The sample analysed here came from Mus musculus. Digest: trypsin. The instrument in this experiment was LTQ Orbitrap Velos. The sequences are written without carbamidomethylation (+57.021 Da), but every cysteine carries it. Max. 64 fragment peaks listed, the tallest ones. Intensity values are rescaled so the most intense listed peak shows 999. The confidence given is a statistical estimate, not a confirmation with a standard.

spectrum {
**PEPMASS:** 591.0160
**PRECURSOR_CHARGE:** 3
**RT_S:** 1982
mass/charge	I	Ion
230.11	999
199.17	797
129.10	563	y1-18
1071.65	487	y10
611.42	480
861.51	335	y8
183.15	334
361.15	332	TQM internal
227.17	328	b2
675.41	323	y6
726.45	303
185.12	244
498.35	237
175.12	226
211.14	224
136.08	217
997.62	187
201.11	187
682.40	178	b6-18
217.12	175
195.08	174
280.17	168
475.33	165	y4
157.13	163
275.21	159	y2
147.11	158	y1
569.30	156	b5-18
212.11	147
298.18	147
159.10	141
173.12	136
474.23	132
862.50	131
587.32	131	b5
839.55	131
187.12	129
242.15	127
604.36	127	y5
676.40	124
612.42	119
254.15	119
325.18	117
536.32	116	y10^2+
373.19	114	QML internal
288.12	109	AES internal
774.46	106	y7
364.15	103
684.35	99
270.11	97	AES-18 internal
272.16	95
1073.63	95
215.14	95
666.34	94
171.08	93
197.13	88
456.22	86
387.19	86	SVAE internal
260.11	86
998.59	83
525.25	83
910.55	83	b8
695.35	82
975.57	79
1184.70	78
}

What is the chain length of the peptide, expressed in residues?
Length: 16 residues.

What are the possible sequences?
LLTQMLPLSVAESLKK - confident

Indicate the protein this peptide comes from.
Retinal guanylyl cyclase 2 (Gucy2f, Q5SDA5), residues 856 to 871.